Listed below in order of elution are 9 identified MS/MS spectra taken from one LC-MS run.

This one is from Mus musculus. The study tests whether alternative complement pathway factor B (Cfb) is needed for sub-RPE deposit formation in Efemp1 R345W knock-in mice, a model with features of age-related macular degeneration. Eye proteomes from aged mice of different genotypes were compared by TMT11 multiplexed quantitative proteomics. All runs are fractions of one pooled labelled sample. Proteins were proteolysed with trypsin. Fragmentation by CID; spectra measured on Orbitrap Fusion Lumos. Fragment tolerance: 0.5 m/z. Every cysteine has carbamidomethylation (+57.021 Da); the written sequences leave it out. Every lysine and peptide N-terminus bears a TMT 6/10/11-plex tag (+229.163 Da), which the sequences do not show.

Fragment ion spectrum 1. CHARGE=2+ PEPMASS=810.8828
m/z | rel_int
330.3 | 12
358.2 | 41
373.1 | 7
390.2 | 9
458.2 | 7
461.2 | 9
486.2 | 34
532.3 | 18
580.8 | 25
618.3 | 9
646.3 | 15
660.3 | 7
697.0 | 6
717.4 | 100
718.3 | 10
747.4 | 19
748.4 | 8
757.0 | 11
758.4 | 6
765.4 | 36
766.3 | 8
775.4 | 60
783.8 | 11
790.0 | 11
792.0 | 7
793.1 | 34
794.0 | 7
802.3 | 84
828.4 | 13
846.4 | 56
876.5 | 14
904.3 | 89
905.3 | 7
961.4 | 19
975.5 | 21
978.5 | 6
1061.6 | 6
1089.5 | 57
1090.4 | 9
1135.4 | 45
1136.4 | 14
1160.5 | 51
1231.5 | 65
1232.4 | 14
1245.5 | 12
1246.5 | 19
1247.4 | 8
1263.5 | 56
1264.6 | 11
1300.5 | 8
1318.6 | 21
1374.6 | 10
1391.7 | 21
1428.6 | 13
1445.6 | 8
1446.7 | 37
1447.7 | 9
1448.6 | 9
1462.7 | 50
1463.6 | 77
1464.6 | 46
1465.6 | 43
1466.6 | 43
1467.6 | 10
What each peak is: 390.2: y(3), 461.2: y(4), 532.3: y(5), 660.3: y(6), 717.4: y(7), 846.4: y(8), 975.5: y(9), 1135.4: y(10), 1263.5: y(11), 358.2: b(1), 486.2: b(2), 646.3: b(3), 775.4: b(4), 904.3: b(5), 961.4: b(6), 1089.5: b(7), 1160.5: b(8), 1231.5: b(9), 1318.6: b(10), 1446.7: b(11), 373.1: y(3)-NH3, 828.4: y(8)-H2O, 1245.5: y(11)-H2O, 1246.5: y(11)-NH3, 758.4: b(4)-NH3, 1300.5: b(10)-H2O, 1428.6: b(11)-H2O, 330.3: a(1), 458.2: a(2), 618.3: a(3), 747.4: a(4), 876.5: a(5), 1061.6: a(7), 802.3: parent-H2O²⁺, 718.3: y(7) M+1, 905.3: b(5) M+1, 1090.4: b(7) M+1, 1136.4: y(10) M+1, 1232.4: b(9) M+1, 1247.4: y(11)-NH3 M+1, 1264.6: y(11) M+1, 1447.7: b(11) M+1
Potential peptides:
  QQCEEGQAASQR, 99%
Formula: C60[13C]4H106N21[15N]O25S; Monoisotopic mass: 1619.7525 Da; Share of listed intensity explained: 70%; Source protein: EMILIN-3 (Emilin3, P59900); Neutral mass: 1619.751 Da

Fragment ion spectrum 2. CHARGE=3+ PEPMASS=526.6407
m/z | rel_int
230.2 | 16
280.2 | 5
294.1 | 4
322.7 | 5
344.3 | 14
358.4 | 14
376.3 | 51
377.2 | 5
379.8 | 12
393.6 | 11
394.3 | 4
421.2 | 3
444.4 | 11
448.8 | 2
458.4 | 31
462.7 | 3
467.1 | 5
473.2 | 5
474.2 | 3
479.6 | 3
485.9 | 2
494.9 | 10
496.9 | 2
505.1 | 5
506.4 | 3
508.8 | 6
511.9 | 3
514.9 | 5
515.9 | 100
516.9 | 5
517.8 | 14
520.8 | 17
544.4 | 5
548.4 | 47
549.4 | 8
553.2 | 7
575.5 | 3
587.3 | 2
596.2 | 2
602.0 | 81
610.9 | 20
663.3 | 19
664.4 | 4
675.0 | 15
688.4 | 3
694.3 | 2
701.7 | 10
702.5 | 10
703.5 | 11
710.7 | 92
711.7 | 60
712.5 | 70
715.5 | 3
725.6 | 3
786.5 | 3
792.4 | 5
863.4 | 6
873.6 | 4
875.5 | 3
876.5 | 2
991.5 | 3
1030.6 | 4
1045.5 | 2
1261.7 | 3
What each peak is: 376.3: y(1), 548.4: y(3), 663.3: y(4), 792.4: y(5), 863.4: y(6), 991.5: y(8), 587.3: b(1), 715.5: b(3), 786.5: b(4), 393.6: b(4)²⁺, 458.4: b(5)²⁺, 1030.6: b(6), 515.9: b(6)²⁺, 544.4: b(7)²⁺, 602.0: b(8)²⁺, 473.2: y(2)-H2O, 358.4: b(3)²⁺ or y(1)-H2O, 520.8: parent-H2O³⁺, 377.2: y(1) M+1, 549.4: y(3) M+1, 664.4: y(4) M+1
Potential peptides:
  KGAAEDGDK, 99%
Formula: C59[13C]12H119N14[15N]3O22; Monoisotopic mass: 1576.9029 Da; Share of listed intensity explained: 48%; Source protein: B-cell receptor-associated protein 31 (Bcap31, Q61335); Neutral mass: 1576.900 Da

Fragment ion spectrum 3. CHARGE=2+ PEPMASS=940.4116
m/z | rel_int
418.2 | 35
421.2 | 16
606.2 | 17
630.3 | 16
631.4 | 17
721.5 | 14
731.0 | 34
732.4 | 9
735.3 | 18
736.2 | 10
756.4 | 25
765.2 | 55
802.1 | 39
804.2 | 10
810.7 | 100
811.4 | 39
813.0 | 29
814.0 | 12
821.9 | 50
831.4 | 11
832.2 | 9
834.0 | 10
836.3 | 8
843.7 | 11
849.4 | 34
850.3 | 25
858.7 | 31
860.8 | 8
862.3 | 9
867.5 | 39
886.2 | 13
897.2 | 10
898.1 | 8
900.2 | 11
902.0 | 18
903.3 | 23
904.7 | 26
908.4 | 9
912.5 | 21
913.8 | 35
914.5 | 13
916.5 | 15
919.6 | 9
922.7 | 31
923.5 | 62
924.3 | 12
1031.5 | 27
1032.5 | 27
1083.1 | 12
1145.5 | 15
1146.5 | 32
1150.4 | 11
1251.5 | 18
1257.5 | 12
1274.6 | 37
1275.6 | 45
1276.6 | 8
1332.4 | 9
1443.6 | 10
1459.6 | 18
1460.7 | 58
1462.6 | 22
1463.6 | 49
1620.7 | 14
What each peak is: 421.2: y(3), 606.2: y(5), 735.3: y(6), 849.4: y(7), 1462.6: y(13), 418.2: b(2), 630.3: b(4), 1031.5: b(8), 1145.5: b(9), 1274.6: b(10), 1459.6: b(12), 831.4: y(7)-H2O, 1257.5: b(10)-NH3, 736.2: y(6) M+1
Potential peptides:
  STPDTGNENEGQCLE, 99%
Formula: C71[13C]4H119N20[15N]O33S; Monoisotopic mass: 1878.8104 Da; Share of listed intensity explained: 20%; Source protein: Tumor necrosis factor receptor superfamily member 6 (Fas, P25446); Neutral mass: 1878.809 Da

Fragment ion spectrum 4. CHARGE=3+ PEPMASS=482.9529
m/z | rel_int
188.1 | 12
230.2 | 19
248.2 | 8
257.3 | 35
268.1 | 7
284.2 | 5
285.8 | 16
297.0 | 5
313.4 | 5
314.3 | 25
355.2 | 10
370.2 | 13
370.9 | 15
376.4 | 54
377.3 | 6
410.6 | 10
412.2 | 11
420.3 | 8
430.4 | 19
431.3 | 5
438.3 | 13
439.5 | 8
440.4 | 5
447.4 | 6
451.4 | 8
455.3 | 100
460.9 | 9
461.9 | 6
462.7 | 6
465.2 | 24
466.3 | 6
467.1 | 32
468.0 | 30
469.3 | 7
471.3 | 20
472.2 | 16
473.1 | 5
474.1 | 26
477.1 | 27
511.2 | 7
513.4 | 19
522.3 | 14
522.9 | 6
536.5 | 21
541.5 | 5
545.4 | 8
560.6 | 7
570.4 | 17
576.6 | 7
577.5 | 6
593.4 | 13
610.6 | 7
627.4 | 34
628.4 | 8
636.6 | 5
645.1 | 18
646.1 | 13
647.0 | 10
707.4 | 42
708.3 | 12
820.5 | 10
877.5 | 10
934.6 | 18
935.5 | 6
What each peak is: 376.4: y(1), 513.4: y(2), 257.3: y(2)²⁺, 570.4: y(3), 627.4: y(4), 314.3: y(4)²⁺, 370.9: y(5)²⁺, 593.4: b(3), 707.4: b(4), 820.5: b(5), 877.5: b(6), 934.6: b(7), 536.5: b(8)²⁺, 412.2: b(2)-H2O, 285.8: y(3)²⁺ or y(6)³⁺, 430.4: b(2) or b(6)-H2O²⁺, 477.1: parent-H2O³⁺, 377.3: y(1) M+1, 628.4: y(4) M+1, 708.3: b(4) M+1, 935.5: b(7) M+1
Potential peptides:
  SLYNLGGHK, 99%
Formula: C60[13C]8H109N15[15N]2O17; Monoisotopic mass: 1445.8396 Da; Share of listed intensity explained: 43%; Source protein: Keratin, type II cytoskeletal 4 (Krt4, P07744); Neutral mass: 1445.837 Da

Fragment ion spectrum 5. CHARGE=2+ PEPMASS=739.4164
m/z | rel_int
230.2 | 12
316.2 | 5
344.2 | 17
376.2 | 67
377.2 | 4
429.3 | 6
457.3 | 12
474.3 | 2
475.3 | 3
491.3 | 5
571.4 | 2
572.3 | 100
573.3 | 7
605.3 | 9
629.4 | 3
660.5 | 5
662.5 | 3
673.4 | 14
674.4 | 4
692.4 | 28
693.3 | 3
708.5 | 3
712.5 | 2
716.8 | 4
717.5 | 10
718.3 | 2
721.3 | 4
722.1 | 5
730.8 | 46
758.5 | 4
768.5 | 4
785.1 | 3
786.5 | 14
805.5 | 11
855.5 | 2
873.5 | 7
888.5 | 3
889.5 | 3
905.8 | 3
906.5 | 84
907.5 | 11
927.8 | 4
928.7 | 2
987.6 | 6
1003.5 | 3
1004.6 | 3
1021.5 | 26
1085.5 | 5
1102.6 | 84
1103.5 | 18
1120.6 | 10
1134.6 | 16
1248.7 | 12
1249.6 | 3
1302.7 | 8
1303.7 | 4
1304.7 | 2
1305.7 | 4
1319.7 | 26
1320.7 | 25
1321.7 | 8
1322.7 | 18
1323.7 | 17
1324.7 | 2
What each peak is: 376.2: y(1), 491.3: y(2), 605.3: y(3), 692.4: y(4), 805.5: y(5), 906.5: y(6), 1021.5: y(7), 1134.6: y(8), 344.2: b(1), 457.3: b(2), 572.3: b(3), 673.4: b(4), 786.5: b(5), 873.5: b(6), 987.6: b(7), 1102.6: b(8), 474.3: y(2)-NH3, 888.5: y(6)-H2O, 1003.5: y(7)-H2O, 768.5: b(5)-H2O, 855.5: b(6)-H2O, 1085.5: b(8)-NH3, 316.2: a(1), 429.3: a(2), 758.5: a(5), 730.8: parent-H2O²⁺, 377.2: y(1) M+1, 573.3: b(3) M+1, 693.3: y(4) M+1, 907.5: y(6) M+1, 1103.5: b(8) M+1
Potential peptides:
  NLDTLSNDK, 99%
Formula: C57[13C]8H110N14[15N]2O22; Monoisotopic mass: 1476.8190 Da; Share of listed intensity explained: 74%; Source protein: Keratin, type II cytoskeletal 4 (Krt4, P07744); Neutral mass: 1476.818 Da

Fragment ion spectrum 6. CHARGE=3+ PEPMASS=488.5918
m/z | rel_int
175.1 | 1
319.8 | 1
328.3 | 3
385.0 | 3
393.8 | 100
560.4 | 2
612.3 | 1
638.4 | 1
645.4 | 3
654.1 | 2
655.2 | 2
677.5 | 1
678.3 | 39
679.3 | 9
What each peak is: 655.2: y(5), 328.3: y(5)²⁺, 393.8: y(6)²⁺, 678.3: b(4), 645.4: b(9)²⁺, 679.3: b(4) M+1
Potential peptides:
  DFADMPNLRR, 90%
Formula: C60[13C]4H103N18[15N]O18S; Monoisotopic mass: 1462.7554 Da; Share of listed intensity explained: 92%; Source protein: Mimecan (Ogn, Q62000); Neutral mass: 1462.754 Da

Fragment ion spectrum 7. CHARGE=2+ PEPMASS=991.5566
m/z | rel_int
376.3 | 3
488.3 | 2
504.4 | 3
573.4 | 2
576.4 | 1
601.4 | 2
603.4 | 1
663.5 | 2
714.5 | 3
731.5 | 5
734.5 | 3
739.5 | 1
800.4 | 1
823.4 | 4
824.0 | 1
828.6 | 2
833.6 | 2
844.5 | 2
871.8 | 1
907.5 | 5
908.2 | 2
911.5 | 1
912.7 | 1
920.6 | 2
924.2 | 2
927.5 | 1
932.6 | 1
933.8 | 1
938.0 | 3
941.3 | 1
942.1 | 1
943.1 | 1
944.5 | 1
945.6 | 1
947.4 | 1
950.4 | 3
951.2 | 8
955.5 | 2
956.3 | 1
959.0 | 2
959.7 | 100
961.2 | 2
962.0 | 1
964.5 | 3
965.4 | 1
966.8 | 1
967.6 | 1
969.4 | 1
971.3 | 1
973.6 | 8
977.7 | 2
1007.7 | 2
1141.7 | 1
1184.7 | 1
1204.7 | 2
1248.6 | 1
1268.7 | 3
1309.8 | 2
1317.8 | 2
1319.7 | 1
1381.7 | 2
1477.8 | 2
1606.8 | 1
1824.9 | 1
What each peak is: 376.3: y(1), 734.5: y(5), 920.6: y(7), 504.4: y(8)²⁺, 1268.7: y(10), 601.4: b(4), 714.5: b(5), 1477.8: y(12)-NH3
Potential peptides:
  SGNIINM[Oxidation]SSVASSIK, 90%
Formula: C78[13C]8H150N20[15N]2O28S; Monoisotopic mass: 1981.0920 Da; Share of listed intensity explained: 9%; Source protein: Dehydrogenase/reductase SDR family member 6 (Bdh2, Q8JZV9); Neutral mass: 1981.099 Da

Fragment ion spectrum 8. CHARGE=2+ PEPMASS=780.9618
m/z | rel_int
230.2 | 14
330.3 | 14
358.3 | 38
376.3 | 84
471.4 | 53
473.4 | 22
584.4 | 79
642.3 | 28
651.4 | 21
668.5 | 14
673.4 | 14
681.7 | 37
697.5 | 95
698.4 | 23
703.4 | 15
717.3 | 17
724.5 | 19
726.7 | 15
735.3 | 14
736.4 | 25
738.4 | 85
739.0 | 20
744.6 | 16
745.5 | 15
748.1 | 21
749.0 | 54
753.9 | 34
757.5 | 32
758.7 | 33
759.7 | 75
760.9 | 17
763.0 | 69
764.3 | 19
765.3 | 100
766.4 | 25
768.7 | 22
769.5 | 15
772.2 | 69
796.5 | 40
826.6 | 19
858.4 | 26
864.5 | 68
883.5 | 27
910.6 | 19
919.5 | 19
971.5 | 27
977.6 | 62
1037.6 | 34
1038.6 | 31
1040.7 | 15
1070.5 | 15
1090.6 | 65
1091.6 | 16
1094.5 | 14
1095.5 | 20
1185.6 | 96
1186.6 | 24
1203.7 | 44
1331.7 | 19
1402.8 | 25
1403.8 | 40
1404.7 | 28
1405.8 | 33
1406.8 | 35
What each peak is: 376.3: y(1), 651.4: y(3), 765.3: y(4), 864.5: y(5), 977.6: y(6), 1090.6: y(7), 1203.7: y(8), 358.3: b(2), 471.4: b(3), 584.4: b(4), 697.5: b(5), 796.5: b(6), 910.6: b(7), 1070.5: b(8), 1185.6: b(9), 473.4: y(2)-H2O, 330.3: a(2), 772.2: parent-H2O²⁺, 698.4: b(5) M+1, 766.4: y(4) M+1, 1091.6: y(7) M+1, 1186.6: b(9) M+1
Potential peptides:
  GAILLVNCDK, 99%
Formula: C63[13C]8H123N15[15N]2O19S; Monoisotopic mass: 1559.9111 Da; Share of listed intensity explained: 48%; Source protein: Protein-arginine deiminase type-4 (Padi4, Q9Z183); Neutral mass: 1559.909 Da

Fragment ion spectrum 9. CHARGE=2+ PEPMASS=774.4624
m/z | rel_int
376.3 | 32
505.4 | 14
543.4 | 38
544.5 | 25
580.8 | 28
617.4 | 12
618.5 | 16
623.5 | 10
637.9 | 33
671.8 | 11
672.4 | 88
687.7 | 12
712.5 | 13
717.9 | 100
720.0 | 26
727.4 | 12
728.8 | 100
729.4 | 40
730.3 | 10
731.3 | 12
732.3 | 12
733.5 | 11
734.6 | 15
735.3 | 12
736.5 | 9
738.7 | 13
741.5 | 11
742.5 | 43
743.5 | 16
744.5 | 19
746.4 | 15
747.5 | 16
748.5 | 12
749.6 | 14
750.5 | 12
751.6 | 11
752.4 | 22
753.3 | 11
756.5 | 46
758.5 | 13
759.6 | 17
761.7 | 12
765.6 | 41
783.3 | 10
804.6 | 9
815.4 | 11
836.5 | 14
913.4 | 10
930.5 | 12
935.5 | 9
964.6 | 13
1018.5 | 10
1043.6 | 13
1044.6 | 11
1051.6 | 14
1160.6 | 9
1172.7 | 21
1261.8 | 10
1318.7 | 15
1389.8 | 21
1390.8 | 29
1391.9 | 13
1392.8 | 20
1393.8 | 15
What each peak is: 376.3: y(1), 505.4: y(2), 618.5: y(3), 836.5: y(5), 964.6: y(6), 1051.6: y(7), 1261.8: y(9), 712.5: b(5), 783.3: b(6), 930.5: b(7), 1043.6: b(8), 1172.7: b(9), 747.5: y(4)-H2O
Potential peptides:
  GPLSQAFLEK, 90%
Formula: C66[13C]8H120N14[15N]2O19; Monoisotopic mass: 1546.9125 Da; Share of listed intensity explained: 15%; Source protein: Protein mono-ADP-ribosyltransferase PARP14 (Parp14, Q2EMV9); Neutral mass: 1546.910 Da